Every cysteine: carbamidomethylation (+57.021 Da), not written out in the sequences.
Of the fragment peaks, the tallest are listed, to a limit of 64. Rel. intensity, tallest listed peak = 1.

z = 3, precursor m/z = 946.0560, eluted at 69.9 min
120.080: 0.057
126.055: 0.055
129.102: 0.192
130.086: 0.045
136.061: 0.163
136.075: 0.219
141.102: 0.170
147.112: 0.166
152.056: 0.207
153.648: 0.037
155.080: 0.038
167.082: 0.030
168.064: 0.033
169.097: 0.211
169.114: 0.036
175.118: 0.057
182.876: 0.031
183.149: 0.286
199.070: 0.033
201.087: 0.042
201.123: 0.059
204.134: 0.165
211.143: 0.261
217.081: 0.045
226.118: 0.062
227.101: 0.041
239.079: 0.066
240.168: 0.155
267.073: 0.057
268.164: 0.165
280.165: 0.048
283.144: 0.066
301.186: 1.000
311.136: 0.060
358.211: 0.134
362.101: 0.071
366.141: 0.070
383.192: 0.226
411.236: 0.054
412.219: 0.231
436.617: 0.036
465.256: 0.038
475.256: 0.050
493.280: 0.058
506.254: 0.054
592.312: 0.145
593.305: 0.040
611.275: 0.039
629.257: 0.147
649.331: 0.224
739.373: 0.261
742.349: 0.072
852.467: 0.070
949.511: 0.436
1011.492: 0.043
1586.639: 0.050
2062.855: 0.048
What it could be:
1) S[+79.9663]VVDMDLEDTDDGDDNAPLFYQPGK (near certain)
Calculated mass: 2835.1470 Da | Intensity explained: 77% | Cleavages seen: 9 of 24 | Observed mass: 2835.146 Da
Fragment matches: 301.19 is y3, 949.51 is y8, 183.15 is internal PL-CO, 739.37 is y6, 211.14 is internal PL, 412.22 is y4-NH3, 383.19 is b4-H3PO4, 649.33 is internal PLFYQ, 136.08 is Imm-Y, 169.10 is b2-H3PO4, 129.10 is y1-H2O, 147.11 is y1, 204.13 is y2, 268.16 is b3-H3PO4, 629.26 is b6-H3PO4, 592.31 is y5, 358.21 is internal PLF, 742.35 is b7-H3PO4, 362.10 is internal DMD, 366.14 is b3, 852.47 is y7, 239.08 is a2, 283.14 is internal FY-CO, 226.12 is internal QP, 311.14 is internal FY, 267.07 is b2, 120.08 is Imm-F, 411.24 is y4-H2O, 475.26 is y8²⁺, 217.08 is internal DT, 130.09 is y1-NH3, 155.08 is internal PG, 199.07 is internal DT-H2O

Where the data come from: Species sampled: Mus musculus. Experimental condition: extract: phosphopeptides (titanium dioxide enrichment). Protease for the digest: trypsin. Instrument = Q Exactive.